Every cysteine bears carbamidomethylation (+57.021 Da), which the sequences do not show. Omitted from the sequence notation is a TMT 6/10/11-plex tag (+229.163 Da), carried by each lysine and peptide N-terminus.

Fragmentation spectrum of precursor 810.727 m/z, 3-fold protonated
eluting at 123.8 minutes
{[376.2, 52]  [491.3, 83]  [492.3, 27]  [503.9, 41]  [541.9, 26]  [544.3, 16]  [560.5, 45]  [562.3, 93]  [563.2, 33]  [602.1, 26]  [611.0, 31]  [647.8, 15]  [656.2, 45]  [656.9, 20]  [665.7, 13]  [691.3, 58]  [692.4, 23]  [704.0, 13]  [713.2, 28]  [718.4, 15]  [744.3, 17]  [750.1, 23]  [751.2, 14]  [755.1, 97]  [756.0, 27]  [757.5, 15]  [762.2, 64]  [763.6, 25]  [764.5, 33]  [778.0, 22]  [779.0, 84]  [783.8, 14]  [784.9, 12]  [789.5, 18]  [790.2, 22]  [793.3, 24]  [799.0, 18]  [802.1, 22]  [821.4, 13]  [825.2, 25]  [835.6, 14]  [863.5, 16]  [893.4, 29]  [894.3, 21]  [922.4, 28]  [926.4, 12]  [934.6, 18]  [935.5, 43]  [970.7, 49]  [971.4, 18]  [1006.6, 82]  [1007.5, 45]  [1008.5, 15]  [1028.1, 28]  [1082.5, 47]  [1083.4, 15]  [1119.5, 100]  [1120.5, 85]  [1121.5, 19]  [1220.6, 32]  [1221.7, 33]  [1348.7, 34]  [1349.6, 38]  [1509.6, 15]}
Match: EQYNEILTQCCAEADK
Confidence in the match: 99%
PTMs: only the fixed ones | Molecular formula: C96[13C]8H166N24[15N]2O36S2 | Calculated monoisotopic mass: 2429.1609 Da | Source protein: Albumin (Alb, P07724) | Position in protein: 183-198 | Organism: Mus musculus | Precursor neutral mass: 2429.159 Da | Residues whose order the peaks leave open: E1-E5
Fragment ions: 376.2 y1, 491.3 y2, 562.3 y3, 691.3 y4, 762.2 y5, 922.4 y6, 1082.5 y7, 541.9 y7(2+), 656.2 y9(2+), 713.2 y10(2+), 893.4 b5, 1006.6 b6, 1119.5 b7, 1220.6 b8, 611.0 b8(2+), 1348.7 b9, 755.1 b10(2+), 970.7 b14(2+), 544.3 y3-18, 744.3 y5-18, 704.0 y10-18(2+), 1028.1 b15(2+) or y15-17(2+), 492.3 y2 isotope, 563.2 y3 isotope, 692.4 y4 isotope, 894.3 b5 isotope, 1007.5 b6 isotope, 1083.4 y7 isotope, 1120.5 b7 isotope

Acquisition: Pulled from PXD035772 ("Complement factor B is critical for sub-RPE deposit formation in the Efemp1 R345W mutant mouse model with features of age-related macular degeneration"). In terms of species, the sample is from Mus musculus. Digestion: trypsin. Acquisition: CID on Orbitrap Fusion Lumos. Fragments were measured at unit resolution, so match them within 0.5 m/z.